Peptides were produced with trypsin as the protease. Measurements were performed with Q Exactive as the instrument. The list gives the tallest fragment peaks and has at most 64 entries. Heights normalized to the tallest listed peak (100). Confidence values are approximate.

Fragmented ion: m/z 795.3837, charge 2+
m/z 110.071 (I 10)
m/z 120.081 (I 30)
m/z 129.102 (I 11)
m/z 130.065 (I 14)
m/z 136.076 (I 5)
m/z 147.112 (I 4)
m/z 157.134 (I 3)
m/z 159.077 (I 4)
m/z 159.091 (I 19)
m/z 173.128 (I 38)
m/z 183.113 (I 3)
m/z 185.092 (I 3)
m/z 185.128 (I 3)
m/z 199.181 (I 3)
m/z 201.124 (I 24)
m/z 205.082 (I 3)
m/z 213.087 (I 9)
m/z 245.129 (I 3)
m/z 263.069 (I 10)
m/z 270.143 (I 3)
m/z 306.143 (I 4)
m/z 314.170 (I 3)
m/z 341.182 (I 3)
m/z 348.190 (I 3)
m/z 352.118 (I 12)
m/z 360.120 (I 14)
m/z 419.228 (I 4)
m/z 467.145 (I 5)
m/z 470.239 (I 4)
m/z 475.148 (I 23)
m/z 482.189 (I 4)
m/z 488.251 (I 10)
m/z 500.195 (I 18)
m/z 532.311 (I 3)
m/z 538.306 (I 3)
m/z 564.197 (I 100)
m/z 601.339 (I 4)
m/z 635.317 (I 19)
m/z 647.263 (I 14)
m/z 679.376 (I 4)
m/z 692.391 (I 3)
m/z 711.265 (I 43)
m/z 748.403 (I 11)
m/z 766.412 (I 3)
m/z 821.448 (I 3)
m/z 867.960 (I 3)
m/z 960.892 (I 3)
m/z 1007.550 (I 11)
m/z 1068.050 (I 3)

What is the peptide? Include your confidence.
SIFTGFLLFPDM[Oxidation]DA (0.99)

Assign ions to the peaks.
205.082 (y2 +DA); 352.118 (y3 +M[Oxidation]); 467.145 (y4 +D); 564.197 (y5 +P); 711.265 (y6 +F); 201.124 (b2 +SI); 348.190 (b3 +F); 766.412 (b7); 500.195 (y5-CH4SO); 647.263 (y6-CH4SO); 183.113 (b2-H2O); 488.251 (b5-H2O); 635.317 (b6-H2O); 748.403 (b7-H2O); 173.128 (a2); 159.077 (internal-TG); 185.092 (internal-PD-CO); 213.087 (internal-PD); 245.129 (internal-FP); 263.069 (internal-DM[Oxidation]); 306.143 (internal-FTG); 360.120 (internal-PDM[Oxidation]); 419.228 (internal-IFTG); 475.148 (internal-PDM[Oxidation]D); 120.081 (imm F)

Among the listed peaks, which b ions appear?
b2, b3 and b7.

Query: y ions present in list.
y2, y3, y4, y5 and y6.

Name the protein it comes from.
Complement C1q subcomponent subunit B (C1qb, P14106), residues 240 to 253 (other genes whose proteins hold it: 1).